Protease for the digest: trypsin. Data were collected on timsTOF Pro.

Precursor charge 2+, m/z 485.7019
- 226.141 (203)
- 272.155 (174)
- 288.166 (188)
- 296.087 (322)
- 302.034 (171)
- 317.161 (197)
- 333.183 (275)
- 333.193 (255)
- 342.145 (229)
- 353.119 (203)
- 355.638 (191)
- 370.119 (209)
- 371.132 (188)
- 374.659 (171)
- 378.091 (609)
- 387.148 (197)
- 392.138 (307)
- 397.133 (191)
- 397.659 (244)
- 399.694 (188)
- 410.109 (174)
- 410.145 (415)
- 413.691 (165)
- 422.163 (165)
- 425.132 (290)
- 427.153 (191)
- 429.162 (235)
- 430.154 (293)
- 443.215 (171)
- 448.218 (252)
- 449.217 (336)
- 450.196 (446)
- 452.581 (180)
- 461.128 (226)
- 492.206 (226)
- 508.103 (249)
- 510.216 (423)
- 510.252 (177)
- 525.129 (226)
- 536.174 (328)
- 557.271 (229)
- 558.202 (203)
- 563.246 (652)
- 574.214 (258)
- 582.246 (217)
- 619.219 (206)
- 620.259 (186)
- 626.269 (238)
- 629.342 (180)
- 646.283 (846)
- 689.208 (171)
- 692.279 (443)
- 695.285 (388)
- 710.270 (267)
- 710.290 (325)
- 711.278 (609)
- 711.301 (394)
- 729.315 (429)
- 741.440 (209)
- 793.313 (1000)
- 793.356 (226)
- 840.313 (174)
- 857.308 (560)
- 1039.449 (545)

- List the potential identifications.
  - LM(+15.99)M(+15.99)DDWK | 99%

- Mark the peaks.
  333.193: y2
429.162: y6²⁺
448.218: y3
563.246: y4
574.214: b5-CH4SO
646.283: y5-CH4SO
692.279: y5-H2O
710.290: y5
793.313: y6-CH4SO
857.308: y6

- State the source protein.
  Zona pellucida sperm-binding protein 3 (A0A8C9XXY7, Sander lucioperca), residues 213 to 219.

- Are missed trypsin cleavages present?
  Zero missed sites.

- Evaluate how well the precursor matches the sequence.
  Calculated m/z 485.7041 implies an error of -4.5 ppm.